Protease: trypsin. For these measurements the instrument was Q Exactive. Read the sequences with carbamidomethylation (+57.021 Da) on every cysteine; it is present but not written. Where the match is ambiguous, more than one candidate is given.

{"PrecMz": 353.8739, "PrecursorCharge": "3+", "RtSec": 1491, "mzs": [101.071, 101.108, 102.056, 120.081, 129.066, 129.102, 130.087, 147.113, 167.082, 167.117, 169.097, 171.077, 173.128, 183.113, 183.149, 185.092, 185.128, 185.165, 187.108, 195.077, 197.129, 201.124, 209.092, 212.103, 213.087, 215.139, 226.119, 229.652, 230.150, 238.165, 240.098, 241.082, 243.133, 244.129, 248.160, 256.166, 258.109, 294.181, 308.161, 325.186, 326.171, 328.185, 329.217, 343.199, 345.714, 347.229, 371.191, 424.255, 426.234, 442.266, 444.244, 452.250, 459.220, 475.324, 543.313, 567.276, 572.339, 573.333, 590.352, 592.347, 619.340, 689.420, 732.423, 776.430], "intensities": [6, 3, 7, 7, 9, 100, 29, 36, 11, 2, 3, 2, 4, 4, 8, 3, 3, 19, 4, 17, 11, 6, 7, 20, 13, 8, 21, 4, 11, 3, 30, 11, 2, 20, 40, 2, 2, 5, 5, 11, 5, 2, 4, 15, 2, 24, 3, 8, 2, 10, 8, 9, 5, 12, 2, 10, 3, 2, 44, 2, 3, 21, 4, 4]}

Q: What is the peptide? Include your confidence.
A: QELVDKVTK
Confidence: 0.99
Competing matches: none in contention

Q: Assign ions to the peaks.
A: 147.11 [y1], 248.16 [y2], 347.23 [y3], 475.32 [y4], 238.17 [y4²⁺], 590.35 [y5], 689.42 [y6], 258.11 [b2], 371.19 [b3], 129.10 [y1-H2O], 130.09 [y1-NH3], 230.15 [y2-H2O], 329.22 [y3-H2O], 229.65 [y4-NH3²⁺], 572.34 [y5-H2O], 240.10 [b2-H2O], 241.08 [b2-NH3], 452.25 [b4-H2O], 567.28 [b5-H2O], 101.07 [a1], 343.20 [a3], 173.13 [int(VT-CO)], 183.11 [int(VT-H2O)], 201.12 [int(VT)], 215.14 [int(EL-CO)], 243.13 [int(EL)], 244.13 [int(DK)], 328.19 [int(LVD)], 442.27 [int(VDKV)], 444.24 [int(DKVT)], 101.11 [imm(K)], 102.06 [imm(E)]